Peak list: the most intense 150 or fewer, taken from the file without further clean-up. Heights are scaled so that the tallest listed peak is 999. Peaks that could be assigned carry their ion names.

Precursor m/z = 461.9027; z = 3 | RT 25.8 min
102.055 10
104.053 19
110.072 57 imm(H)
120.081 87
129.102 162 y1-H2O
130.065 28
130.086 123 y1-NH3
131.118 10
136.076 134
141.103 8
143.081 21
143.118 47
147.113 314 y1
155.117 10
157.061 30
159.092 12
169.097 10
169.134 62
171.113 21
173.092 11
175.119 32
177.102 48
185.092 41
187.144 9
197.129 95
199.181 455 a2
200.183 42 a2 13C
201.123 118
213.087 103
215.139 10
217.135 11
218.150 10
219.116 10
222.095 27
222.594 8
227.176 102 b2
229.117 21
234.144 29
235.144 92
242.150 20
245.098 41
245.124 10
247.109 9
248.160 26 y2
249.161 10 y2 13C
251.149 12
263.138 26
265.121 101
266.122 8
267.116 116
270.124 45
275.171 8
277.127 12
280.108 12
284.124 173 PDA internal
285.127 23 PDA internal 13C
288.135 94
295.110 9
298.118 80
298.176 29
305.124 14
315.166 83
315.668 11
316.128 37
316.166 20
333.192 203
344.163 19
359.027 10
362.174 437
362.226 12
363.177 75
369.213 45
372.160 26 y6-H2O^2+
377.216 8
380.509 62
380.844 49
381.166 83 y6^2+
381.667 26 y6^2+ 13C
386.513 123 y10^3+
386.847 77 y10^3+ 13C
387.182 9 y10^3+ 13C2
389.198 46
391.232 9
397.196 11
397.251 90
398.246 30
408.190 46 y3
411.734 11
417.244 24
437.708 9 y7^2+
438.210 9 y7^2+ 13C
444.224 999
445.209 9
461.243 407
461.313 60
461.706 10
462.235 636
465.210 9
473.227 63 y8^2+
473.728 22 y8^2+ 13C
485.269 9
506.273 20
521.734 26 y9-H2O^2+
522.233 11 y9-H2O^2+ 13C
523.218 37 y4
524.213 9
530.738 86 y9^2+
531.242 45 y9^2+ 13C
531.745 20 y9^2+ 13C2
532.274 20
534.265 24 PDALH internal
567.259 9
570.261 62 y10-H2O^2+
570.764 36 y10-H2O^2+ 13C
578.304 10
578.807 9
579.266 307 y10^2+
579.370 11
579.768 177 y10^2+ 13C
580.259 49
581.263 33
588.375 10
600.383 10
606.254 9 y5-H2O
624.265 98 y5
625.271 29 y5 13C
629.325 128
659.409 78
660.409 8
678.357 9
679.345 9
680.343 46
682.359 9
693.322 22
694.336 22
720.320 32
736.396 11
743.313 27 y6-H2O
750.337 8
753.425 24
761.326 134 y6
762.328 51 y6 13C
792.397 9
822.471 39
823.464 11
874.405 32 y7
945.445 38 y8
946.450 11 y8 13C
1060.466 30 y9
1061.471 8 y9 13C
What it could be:
* LLPDALHTDC[Carbamidomethyl]TK	99%
Mods: carbamidomethylation on C10 | Share of listed intensity explained: 36% | Cleavages seen: 10 of 11 | Source protein: Uncharacterized protein (PSYICH_LOCUS5071, A0A9P0CP93) | Species: Psylliodes chrysocephalus | Measured neutral mass: 1382.686 Da
Probable co-eluting peptide: VYATVLGAK, charge 2, m/z 461.27; its peaks: y2 218.15, b2 263.14, y3 275.17, y6 588.38, y7 659.41, y8 822.47

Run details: Sample source (organism): Psylliodes chrysocephalus. Experimental condition: material: whole body, adult females (pool of 4). Proteolysis was carried out with trypsin. Precursors were fragmented using HCD; instrument: Q Exactive.